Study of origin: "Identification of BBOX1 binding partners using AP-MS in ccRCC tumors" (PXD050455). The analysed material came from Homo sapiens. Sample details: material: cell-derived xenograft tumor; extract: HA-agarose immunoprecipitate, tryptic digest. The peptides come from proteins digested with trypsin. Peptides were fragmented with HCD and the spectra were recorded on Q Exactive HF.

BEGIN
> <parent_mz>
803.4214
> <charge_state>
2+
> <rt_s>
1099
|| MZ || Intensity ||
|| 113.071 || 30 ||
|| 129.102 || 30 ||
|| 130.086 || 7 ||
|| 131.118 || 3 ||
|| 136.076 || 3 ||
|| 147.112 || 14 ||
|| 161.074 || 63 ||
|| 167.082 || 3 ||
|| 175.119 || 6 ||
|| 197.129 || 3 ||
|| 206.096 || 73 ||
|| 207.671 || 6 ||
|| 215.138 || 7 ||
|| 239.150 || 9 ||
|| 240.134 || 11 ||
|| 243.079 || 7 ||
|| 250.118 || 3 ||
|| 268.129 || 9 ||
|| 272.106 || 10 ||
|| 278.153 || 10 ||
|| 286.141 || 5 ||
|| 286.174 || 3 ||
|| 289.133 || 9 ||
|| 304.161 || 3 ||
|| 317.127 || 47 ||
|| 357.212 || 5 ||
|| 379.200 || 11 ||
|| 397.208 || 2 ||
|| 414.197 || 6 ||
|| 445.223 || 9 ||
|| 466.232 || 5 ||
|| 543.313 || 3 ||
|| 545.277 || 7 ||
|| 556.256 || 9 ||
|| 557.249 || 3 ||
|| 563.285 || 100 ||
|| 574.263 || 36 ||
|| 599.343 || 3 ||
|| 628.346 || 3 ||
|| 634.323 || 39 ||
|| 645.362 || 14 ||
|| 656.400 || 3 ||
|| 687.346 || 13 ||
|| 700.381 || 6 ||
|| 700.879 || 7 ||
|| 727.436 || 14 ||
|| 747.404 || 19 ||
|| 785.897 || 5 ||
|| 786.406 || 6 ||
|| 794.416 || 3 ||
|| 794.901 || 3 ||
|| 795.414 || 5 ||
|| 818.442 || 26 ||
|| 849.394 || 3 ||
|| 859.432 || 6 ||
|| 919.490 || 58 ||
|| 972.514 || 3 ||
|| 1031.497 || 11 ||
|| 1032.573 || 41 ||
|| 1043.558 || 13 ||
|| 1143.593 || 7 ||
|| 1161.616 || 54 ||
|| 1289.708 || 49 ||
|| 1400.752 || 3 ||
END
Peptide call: (+57.02)-MQKEITALAPSTMK
How sure: medium, 65%
Next best: M(+57.02)QKEITALAPSTMK [very low, 10%]
Marked peaks for the leading candidate: y_1-H2O = 129.102; y_1-NH3 = 130.086; y_1 = 147.112; a_1 = 161.074; internal-IT-H2O = 197.129; internal-IT = 215.138; internal-PST-H2O = 268.129; y_2 = 278.153; internal-PST = 286.141; internal-ITA = 286.174; a_2 = 289.133; b_2 = 317.127; internal-TALA = 357.212; y_3 = 379.200; b_3 = 445.223; y_4 = 466.232; y_5-H2O = 545.277; b_4-H2O = 556.256; y_5 = 563.285; b_4 = 574.263; y_6 = 634.323; y_12²⁺ = 645.362; b_5 = 687.346; y_13-H2O²⁺ = 700.381; y_13-NH3²⁺ = 700.879; y_7 = 747.404; prec-H2O²⁺ = 794.416; prec-NH3²⁺ = 794.901; y_8 = 818.442; b_7 = 859.432; y_9 = 919.490; b_8 = 972.514; y_10 = 1032.573; b_9 = 1043.558; y_11 = 1161.616; y_12 = 1289.708; y_13-NH3 = 1400.752